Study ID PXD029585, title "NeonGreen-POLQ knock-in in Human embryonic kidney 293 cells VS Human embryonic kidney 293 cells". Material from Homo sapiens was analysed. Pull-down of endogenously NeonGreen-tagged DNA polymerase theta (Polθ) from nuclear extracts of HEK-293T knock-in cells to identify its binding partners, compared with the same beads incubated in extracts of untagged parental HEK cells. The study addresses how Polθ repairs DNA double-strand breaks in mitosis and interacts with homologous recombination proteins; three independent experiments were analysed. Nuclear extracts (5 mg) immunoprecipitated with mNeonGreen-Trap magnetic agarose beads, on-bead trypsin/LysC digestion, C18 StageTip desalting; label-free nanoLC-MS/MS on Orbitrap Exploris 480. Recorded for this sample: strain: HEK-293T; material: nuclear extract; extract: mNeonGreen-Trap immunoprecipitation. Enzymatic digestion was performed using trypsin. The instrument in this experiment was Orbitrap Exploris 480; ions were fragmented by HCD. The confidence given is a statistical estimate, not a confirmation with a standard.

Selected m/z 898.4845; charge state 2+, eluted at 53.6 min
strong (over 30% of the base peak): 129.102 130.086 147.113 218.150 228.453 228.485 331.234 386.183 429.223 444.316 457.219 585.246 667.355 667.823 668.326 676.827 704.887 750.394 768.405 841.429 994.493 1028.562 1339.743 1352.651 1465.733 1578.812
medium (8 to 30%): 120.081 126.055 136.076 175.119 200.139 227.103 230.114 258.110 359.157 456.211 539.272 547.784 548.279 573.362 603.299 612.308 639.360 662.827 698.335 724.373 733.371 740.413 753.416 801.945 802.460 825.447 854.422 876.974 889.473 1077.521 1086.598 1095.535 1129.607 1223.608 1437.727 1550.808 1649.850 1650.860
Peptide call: unidentified